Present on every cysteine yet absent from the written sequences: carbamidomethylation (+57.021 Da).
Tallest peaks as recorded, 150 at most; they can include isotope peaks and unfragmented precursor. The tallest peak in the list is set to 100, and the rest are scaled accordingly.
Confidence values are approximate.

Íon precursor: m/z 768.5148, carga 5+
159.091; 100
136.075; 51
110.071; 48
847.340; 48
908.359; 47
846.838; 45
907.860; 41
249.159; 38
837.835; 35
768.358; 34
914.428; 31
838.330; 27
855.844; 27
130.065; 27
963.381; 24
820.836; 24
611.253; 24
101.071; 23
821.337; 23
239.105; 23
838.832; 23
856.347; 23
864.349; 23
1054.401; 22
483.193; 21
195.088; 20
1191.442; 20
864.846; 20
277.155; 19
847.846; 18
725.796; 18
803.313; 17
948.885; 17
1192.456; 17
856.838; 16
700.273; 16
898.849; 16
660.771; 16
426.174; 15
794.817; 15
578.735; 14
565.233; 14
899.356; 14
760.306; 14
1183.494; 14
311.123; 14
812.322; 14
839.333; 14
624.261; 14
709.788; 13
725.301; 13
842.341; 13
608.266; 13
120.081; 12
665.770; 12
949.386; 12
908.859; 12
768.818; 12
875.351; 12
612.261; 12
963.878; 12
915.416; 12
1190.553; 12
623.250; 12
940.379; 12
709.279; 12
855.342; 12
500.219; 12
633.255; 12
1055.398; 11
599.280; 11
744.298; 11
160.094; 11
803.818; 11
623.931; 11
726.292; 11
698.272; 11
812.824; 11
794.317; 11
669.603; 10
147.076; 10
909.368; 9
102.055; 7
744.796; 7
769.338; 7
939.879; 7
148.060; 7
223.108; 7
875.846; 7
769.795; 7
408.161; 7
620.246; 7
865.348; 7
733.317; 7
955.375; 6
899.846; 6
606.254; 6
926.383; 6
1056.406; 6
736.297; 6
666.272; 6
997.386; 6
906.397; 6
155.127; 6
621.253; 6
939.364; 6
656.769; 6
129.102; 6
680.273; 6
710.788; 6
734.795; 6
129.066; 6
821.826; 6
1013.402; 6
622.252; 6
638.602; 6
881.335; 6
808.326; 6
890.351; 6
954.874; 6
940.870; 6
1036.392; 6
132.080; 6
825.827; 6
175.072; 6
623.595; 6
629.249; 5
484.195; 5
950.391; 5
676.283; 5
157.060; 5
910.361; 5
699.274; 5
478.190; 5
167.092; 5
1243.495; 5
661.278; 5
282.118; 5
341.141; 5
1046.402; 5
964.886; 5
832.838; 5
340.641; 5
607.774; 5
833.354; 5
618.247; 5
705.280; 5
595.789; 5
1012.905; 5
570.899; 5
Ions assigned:
101.071,immonium Q
102.055,immonium E
110.071,immonium H
120.081,immonium F
136.075,immonium Y
147.076,SS-CO internal
148.060,y1+
157.060,SS-H2O internal
159.091,immonium W
160.094,immonium W M+1
167.092,a2+
175.072,SS internal
195.088,b2+
282.118,b3+
311.123,y2+
340.641,b8-H2O++
408.161,b5-H2O+
426.174,b5+
483.193,b6+
484.195,b6+ M+1
570.899,b18+++
611.253,b7+
612.261,b7+ M+1
660.771,b14++
661.278,b14++ M+1
680.273,b8-H2O+
709.279,y6+
725.301,b15++
725.796,b15++ M+1
726.292,b15++ M+2
760.306,b16-NH3++
803.313,b17-H2O++
803.818,b17-H2O++ M+1
812.322,b17++
812.824,b17++ M+1
820.836,y16++
821.337,y16++ M+1
842.341,b10+
846.838,b18-H2O++
847.340,b18-H2O++ M+1
847.846,b18-H2O++ M+2
855.342,y17-H2O++
855.844,b18++
856.347,b18++ M+1
864.349,y17++
864.846,y17++ M+1
865.348,y17++ M+2
898.849,y18-H2O++
899.356,y18-H2O++ M+1
907.860,y18++
908.359,y18++ M+1
908.859,y18++ M+2
909.368,y18++ M+3
939.879,b19-H2O++
940.379,b19-NH3++
948.885,b19++
949.386,b19++ M+1
963.381,y19-NH3++
963.878,y19-NH3++ M+1
997.386,y10+
1012.905,b20++
1013.402,b20++ M+1
1036.392,y11-H2O+
1054.401,y11+
1055.398,y11+ M+1
1056.406,y11+ M+2
1183.494,b13+
Proposed peptide: HGSGSGQSSGFGHHESSSWQSSGYTQHGSGSGHSSSYE
Probability: 99%
Competing matches: n/a
Modified residues: none; Calculated mass: 3837.5297 Da; Precursor mass error: +2.1 ppm; Protein's organism: Homo sapiens; Order taken from the database: H1-G2, G4-S5, S8-G10, F11-H13, G23-H27, S29-G32, H33-S36

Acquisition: Sample: Homo sapiens. Conditions of this sample: material: breast tumour tissue (FFPE) spiked with super-SILAC mix. Peptides were fragmented with HCD.